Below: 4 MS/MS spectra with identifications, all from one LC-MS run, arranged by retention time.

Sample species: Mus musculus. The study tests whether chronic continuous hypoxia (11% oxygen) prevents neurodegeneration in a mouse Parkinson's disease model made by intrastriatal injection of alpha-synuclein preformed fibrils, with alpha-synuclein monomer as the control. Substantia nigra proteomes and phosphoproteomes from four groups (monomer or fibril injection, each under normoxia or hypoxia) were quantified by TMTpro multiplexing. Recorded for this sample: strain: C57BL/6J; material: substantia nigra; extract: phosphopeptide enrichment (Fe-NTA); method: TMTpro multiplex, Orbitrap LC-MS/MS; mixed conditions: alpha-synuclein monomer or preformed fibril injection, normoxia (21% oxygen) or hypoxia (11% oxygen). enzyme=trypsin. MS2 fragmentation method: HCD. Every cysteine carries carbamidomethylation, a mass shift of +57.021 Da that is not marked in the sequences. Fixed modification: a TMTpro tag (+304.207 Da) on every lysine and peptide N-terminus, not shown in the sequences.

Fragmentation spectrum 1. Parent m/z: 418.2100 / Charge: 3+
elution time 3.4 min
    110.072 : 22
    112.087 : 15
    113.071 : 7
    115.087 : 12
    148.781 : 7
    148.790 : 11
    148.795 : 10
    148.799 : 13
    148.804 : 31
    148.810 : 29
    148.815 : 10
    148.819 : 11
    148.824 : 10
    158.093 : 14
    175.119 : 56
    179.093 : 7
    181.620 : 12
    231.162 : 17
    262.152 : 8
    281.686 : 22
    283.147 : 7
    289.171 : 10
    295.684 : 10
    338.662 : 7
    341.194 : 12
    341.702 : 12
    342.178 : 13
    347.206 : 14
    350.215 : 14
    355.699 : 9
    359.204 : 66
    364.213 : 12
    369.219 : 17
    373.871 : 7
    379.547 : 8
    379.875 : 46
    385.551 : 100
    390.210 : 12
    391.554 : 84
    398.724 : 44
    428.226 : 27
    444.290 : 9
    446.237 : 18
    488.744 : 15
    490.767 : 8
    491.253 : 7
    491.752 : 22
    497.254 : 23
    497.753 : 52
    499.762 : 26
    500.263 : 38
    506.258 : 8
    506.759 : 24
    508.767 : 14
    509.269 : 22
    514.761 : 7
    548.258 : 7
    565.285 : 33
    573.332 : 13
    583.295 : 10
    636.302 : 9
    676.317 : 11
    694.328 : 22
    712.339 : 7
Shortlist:
1) REHS(+79.97)PSR (confidence 99%)
Calculated monoisotopic mass: 1251.6046 Da | Explained intensity: 40% | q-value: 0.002
Annotation:
    110.072 : 22 <imm(H)>
    112.087 : 15 <imm(R-NH3)>
    113.071 : 7 <none>
    115.087 : 12 <none>
    148.781 : 7 <none>
    148.790 : 11 <none>
    148.795 : 10 <none>
    148.799 : 13 <none>
    148.804 : 31 <none>
    148.810 : 29 <none>
    148.815 : 10 <none>
    148.819 : 11 <none>
    148.824 : 10 <none>
    158.093 : 14 <y1-NH3>
    175.119 : 56 <y1>
    179.093 : 7 <none>
    181.620 : 12 <none>
    231.162 : 17 <b1 2+>
    262.152 : 8 <y2>
    281.686 : 22 <none>
    283.147 : 7 <y5-H3PO4 2+>
    289.171 : 10 <none>
    295.684 : 10 <b2 2+>
    338.662 : 7 <none>
    341.194 : 12 <y3-H2O>
    341.702 : 12 <none>
    342.178 : 13 <y3-NH3>
    347.206 : 14 <none>
    350.215 : 14 <none>
    355.699 : 9 <b3-NH3 2+>
    359.204 : 66 <y3>
    364.213 : 12 <b3 2+>
    369.219 : 17 <none>
    373.871 : 7 <none>
    379.547 : 8 <none>
    379.875 : 46 <none>
    385.551 : 100 <precursor-H3PO4 3+>
    390.210 : 12 <none>
    391.554 : 84 <none>
    398.724 : 44 <b4-H3PO4 2+>
    428.226 : 27 <y4-H3PO4>
    444.290 : 9 <none>
    446.237 : 18 <none>
    488.744 : 15 <none>
    490.767 : 8 <b6-H3PO4 2+>
    491.253 : 7 <none>
    491.752 : 22 <none>
    497.254 : 23 <none>
    497.753 : 52 <none>
    499.762 : 26 <none>
    500.263 : 38 <none>
    506.258 : 8 <none>
    506.759 : 24 <none>
    508.767 : 14 <none>
    509.269 : 22 <none>
    514.761 : 7 <none>
    548.258 : 7 <none>
    565.285 : 33 <y5-H3PO4>
    573.332 : 13 <b2-NH3>
    583.295 : 10 <none>
    636.302 : 9 <none>
    676.317 : 11 <none>
    694.328 : 22 <y6-H3PO4>
    712.339 : 7 <none>

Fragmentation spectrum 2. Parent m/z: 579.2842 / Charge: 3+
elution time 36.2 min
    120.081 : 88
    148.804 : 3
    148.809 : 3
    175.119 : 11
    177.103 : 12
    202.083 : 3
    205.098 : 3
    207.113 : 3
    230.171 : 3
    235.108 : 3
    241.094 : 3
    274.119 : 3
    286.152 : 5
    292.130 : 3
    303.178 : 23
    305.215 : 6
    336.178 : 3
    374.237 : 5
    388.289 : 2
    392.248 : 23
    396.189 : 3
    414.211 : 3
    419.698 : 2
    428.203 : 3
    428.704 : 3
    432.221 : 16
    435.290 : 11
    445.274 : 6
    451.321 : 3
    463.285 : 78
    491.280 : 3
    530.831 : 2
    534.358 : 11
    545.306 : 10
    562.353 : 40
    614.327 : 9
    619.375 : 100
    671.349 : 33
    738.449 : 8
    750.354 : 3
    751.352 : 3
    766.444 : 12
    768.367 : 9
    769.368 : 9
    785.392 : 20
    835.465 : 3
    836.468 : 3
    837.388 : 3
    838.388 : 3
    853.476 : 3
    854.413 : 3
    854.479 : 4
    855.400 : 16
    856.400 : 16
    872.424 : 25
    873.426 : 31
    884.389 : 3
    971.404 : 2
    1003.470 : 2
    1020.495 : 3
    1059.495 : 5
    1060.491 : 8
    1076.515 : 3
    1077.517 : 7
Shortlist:
1) SAVGFSNGS(+79.97)LEQR (confidence 99%)
Calculated monoisotopic mass: 1734.8263 Da | Explained intensity: 78% | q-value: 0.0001
Annotation:
    120.081 : 88 <imm(F)>
    148.804 : 3 <none>
    148.809 : 3 <none>
    175.119 : 11 <y1>
    177.103 : 12 <int. GF-CO>
    202.083 : 3 <int. SN>
    205.098 : 3 <int. GF>
    207.113 : 3 <int. FS-CO>
    230.171 : 3 <none>
    235.108 : 3 <int. FS>
    241.094 : 3 <none>
    274.119 : 3 <int. GFS-H2O>
    286.152 : 5 <y2-NH3>
    292.130 : 3 <int. GFS>
    303.178 : 23 <y2>
    305.215 : 6 <cleaved tag>
    336.178 : 3 <y6-H3PO4 2+>
    374.237 : 5 <none>
    388.289 : 2 <none>
    392.248 : 23 <b1>
    396.189 : 3 <none>
    414.211 : 3 <y3-H2O>
    419.698 : 2 <none>
    428.203 : 3 <none>
    428.704 : 3 <none>
    432.221 : 16 <y3>
    435.290 : 11 <a2>
    445.274 : 6 <b2-H2O>
    451.321 : 3 <none>
    463.285 : 78 <b2>
    491.280 : 3 <none>
    530.831 : 2 <none>
    534.358 : 11 <a3>
    545.306 : 10 <y4>
    562.353 : 40 <b3>
    614.327 : 9 <y5-H3PO4>
    619.375 : 100 <b4>
    671.349 : 33 <y6-H3PO4>
    738.449 : 8 <a5>
    750.354 : 3 <none>
    751.352 : 3 <none>
    766.444 : 12 <b5>
    768.367 : 9 <none>
    769.368 : 9 <none>
    785.392 : 20 <y7-H3PO4>
    835.465 : 3 <b6-H2O>
    836.468 : 3 <none>
    837.388 : 3 <none>
    838.388 : 3 <none>
    853.476 : 3 <b6>
    854.413 : 3 <none>
    854.479 : 4 <b6 13C>
    855.400 : 16 <none>
    856.400 : 16 <none>
    872.424 : 25 <y8-H3PO4>
    873.426 : 31 <none>
    884.389 : 3 <none>
    971.404 : 2 <none>
    1003.470 : 2 <none>
    1020.495 : 3 <none>
    1059.495 : 5 <none>
    1060.491 : 8 <none>
    1076.515 : 3 <y10-H3PO4>
    1077.517 : 7 <none>

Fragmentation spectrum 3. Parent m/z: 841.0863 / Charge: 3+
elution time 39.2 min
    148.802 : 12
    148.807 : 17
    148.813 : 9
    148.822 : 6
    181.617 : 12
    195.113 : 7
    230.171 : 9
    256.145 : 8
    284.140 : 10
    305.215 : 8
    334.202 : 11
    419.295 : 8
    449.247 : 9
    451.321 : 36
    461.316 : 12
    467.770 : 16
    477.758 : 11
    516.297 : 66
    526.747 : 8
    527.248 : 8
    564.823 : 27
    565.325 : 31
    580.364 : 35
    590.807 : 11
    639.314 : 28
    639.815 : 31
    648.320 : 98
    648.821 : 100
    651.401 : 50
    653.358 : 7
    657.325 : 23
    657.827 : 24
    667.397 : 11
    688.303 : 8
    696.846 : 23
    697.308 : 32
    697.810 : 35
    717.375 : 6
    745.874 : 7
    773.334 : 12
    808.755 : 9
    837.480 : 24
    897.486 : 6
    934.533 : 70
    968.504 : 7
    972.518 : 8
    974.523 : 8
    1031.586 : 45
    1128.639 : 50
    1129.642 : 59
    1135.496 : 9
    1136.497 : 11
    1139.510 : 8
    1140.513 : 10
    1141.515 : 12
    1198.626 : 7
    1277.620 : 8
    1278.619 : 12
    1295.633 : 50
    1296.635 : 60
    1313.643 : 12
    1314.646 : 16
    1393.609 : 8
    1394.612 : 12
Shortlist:
1) RHS(+79.97)TEGPEDPPPWAEK (confidence 98%)
Calculated monoisotopic mass: 2520.2295 Da | Explained intensity: 75% | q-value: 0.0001
Annotation:
    148.802 : 12 <none>
    148.807 : 17 <none>
    148.813 : 9 <none>
    148.822 : 6 <none>
    181.617 : 12 <none>
    195.113 : 7 <int. PP>
    230.171 : 9 <none>
    256.145 : 8 <int. PW-CO>
    284.140 : 10 <int. PW>
    305.215 : 8 <cleaved tag>
    334.202 : 11 <b3-H3PO4 2+>
    419.295 : 8 <none>
    449.247 : 9 <b5-H3PO4 2+>
    451.321 : 36 <y1>
    461.316 : 12 <b1>
    467.770 : 16 <y5 2+>
    477.758 : 11 <b6-H3PO4 2+>
    516.297 : 66 <y6 2+>
    526.747 : 8 <b6 2+>
    527.248 : 8 <b6 2+ 13C>
    564.823 : 27 <y7 2+>
    565.325 : 31 <y7 2+ 13C>
    580.364 : 35 <y2>
    590.807 : 11 <b8-H3PO4 2+>
    639.314 : 28 <none>
    639.815 : 31 <none>
    648.320 : 98 <b9-H3PO4 2+>
    648.821 : 100 <b9-H3PO4 2+ 13C>
    651.401 : 50 <y3>
    653.358 : 7 <none>
    657.325 : 23 <none>
    657.827 : 24 <none>
    667.397 : 11 <b3-H3PO4>
    688.303 : 8 <b9-H2O 2+>
    696.846 : 23 <b10-H3PO4 2+>
    697.308 : 32 <b9 2+>
    697.810 : 35 <b9 2+ 13C>
    717.375 : 6 <none>
    745.874 : 7 <none>
    773.334 : 12 <none>
    808.755 : 9 <none>
    837.480 : 24 <y4>
    897.486 : 6 <b5-H3PO4>
    934.533 : 70 <y5>
    968.504 : 7 <none>
    972.518 : 8 <none>
    974.523 : 8 <none>
    1031.586 : 45 <y6>
    1128.639 : 50 <y7>
    1129.642 : 59 <y7 13C>
    1135.496 : 9 <none>
    1136.497 : 11 <none>
    1139.510 : 8 <none>
    1140.513 : 10 <none>
    1141.515 : 12 <none>
    1198.626 : 7 <none>
    1277.620 : 8 <none>
    1278.619 : 12 <none>
    1295.633 : 50 <b9-H3PO4>
    1296.635 : 60 <b9-H3PO4 13C>
    1313.643 : 12 <none>
    1314.646 : 16 <none>
    1393.609 : 8 <b9>
    1394.612 : 12 <b9 13C>

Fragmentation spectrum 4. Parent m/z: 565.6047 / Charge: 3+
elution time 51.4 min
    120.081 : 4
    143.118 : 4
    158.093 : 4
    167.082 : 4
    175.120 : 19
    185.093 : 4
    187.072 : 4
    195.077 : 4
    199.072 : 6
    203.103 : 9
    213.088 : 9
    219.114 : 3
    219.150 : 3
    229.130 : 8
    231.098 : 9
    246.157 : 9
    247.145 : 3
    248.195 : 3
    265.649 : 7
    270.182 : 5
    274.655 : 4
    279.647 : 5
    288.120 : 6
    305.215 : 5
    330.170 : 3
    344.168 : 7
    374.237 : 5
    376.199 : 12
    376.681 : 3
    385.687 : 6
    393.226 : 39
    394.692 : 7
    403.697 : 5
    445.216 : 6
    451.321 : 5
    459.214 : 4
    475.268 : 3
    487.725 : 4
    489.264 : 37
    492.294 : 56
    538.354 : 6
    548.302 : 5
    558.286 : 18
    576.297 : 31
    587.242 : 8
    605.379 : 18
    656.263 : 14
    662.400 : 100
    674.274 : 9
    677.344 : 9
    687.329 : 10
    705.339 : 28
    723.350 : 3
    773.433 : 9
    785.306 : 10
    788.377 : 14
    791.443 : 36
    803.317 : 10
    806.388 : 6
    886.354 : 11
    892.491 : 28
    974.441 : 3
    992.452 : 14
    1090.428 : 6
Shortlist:
1) S(+79.97)DSETEGLVFAR (confidence 99%)
Calculated monoisotopic mass: 1693.7885 Da | Explained intensity: 78%
Annotation:
    120.081 : 4 <imm(F)>
    143.118 : 4 <none>
    158.093 : 4 <y1-NH3>
    167.082 : 4 <none>
    175.120 : 19 <y1>
    185.093 : 4 <none>
    187.072 : 4 <int. EG>
    195.077 : 4 <none>
    199.072 : 6 <none>
    203.103 : 9 <int. ET-CO>
    213.088 : 9 <int. ET-H2O>
    219.114 : 3 <int. FA>
    219.150 : 3 <int. VF-CO>
    229.130 : 8 <y2-NH3>
    231.098 : 9 <int. ET>
    246.157 : 9 <y2>
    247.145 : 3 <int. VF>
    248.195 : 3 <none>
    265.649 : 7 <none>
    270.182 : 5 <int. GLV>
    274.655 : 4 <none>
    279.647 : 5 <none>
    288.120 : 6 <int. TEG>
    305.215 : 5 <cleaved tag>
    330.170 : 3 <none>
    344.168 : 7 <none>
    374.237 : 5 <none>
    376.199 : 12 <y3-NH3>
    376.681 : 3 <none>
    385.687 : 6 <none>
    393.226 : 39 <y3>
    394.692 : 7 <none>
    403.697 : 5 <none>
    445.216 : 6 <none>
    451.321 : 5 <none>
    459.214 : 4 <none>
    475.268 : 3 <y4-NH3>
    487.725 : 4 <none>
    489.264 : 37 <b2-H3PO4>
    492.294 : 56 <y4>
    538.354 : 6 <none>
    548.302 : 5 <none>
    558.286 : 18 <none>
    576.297 : 31 <b3-H3PO4>
    587.242 : 8 <b2>
    605.379 : 18 <y5>
    656.263 : 14 <b3-H2O>
    662.400 : 100 <y6>
    674.274 : 9 <b3>
    677.344 : 9 <none>
    687.329 : 10 <none>
    705.339 : 28 <b4-H3PO4>
    723.350 : 3 <none>
    773.433 : 9 <y7-H2O>
    785.306 : 10 <b4-H2O>
    788.377 : 14 <none>
    791.443 : 36 <y7>
    803.317 : 10 <b4>
    806.388 : 6 <b5-H3PO4>
    886.354 : 11 <b5-H2O>
    892.491 : 28 <y8>
    974.441 : 3 <none>
    992.452 : 14 <b7-H3PO4>
    1090.428 : 6 <b7>